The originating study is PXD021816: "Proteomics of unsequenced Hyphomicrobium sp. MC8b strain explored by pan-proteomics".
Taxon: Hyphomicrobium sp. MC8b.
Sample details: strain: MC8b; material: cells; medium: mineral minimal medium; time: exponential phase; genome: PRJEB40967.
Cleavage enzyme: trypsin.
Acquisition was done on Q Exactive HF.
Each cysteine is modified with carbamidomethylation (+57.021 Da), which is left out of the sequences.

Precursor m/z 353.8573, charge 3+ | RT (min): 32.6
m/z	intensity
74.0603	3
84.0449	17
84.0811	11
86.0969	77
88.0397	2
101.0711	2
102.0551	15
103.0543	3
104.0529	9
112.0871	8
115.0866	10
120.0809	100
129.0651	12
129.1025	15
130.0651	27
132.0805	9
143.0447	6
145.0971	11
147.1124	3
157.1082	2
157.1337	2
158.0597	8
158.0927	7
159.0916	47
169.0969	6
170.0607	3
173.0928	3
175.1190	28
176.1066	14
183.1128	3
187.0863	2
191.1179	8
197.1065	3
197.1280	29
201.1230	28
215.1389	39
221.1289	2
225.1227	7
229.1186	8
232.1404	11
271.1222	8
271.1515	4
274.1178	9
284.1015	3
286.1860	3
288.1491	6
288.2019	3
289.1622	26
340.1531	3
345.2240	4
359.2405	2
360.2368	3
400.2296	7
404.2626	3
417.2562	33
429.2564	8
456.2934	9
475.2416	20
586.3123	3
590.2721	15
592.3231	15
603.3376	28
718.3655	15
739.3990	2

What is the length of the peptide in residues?
Number of residues: 9.

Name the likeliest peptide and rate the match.
VEIDWGGRK
Confidence in the match: 0.99

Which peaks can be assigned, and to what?
ion	m/z
y1^2+	74.0603
imm E-18	84.0449
imm K-17	84.0811
imm L/I	86.0969
imm D	88.0397
imm E	102.0551
imm R-17	112.0871
y1-18	129.1025
y1	147.1124
imm W	159.0916
a2	201.1230
b2	229.1186
int GGR	271.1515
y2-17	286.1860
y3	360.2368
y4-17	400.2296
y4	417.2562
y5-17	586.3123
y5	603.3376
y6	718.3655